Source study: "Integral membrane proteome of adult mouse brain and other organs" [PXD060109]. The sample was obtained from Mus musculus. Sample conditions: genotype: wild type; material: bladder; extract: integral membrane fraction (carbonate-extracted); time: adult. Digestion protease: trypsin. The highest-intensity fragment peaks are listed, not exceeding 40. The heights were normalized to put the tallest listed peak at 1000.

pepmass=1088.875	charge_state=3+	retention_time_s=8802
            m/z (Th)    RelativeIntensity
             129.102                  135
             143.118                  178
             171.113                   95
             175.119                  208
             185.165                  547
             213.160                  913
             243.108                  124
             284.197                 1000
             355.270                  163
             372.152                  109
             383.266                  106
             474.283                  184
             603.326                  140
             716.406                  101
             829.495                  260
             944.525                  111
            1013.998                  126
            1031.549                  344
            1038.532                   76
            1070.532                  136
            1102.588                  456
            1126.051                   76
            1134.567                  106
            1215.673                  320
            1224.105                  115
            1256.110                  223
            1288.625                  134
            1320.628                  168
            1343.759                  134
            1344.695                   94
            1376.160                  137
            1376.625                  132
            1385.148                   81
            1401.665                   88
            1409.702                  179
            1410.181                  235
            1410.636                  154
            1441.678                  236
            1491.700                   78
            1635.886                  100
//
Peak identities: 284.197 b(3) | 213.160 b(2) | 185.165 a(2) | 1102.588 y(9) | 1031.549 y(8) | 1215.673 y(10) | 829.495 y(6) | 1441.678 y(23)++ | 1256.110 y(20)++ | 175.119 y(1) | 474.283 y(3) | 143.118 int(AV-CO) | 1320.628 y(21)++ | 355.270 a(4) | 603.326 y(4) | 1376.160 y(22)-NH3++ | 1070.532 y(17)++ | 1343.759 y(11) | 1288.625 y(21)-CH4SO++ | 1013.998 y(16)++ | 243.108 int(NQ) | 1224.105 y(20)-CH4SO++ | 944.525 y(7) | 372.152 int(NQE) | 383.266 b(4) | 1134.567 y(18)++ | 716.406 y(5) | 1635.886 y(13) | 171.113 int(AV) | 1038.532 y(17)-CH4SO++ | 1126.051 y(18)-NH3++
Proposed peptides:
1) VLAVNQENEQLM[+15.9949]EDYEKLASDLLEWIR	0.99
Calculated mass: 3263.6020 Da; Backbone bonds with an ion: 19 of 26; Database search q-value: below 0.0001; Source protein: Alpha-actinin-1 (Actn1, Q7TPR4); Position in protein: 265-291; Protein's organism: Mus musculus; Neutral mass: 3263.603 Da; Residues the ladder does not order: V1-L2, N5-Q6, N8-E9, M12-D14, Y15-E16, W25-I26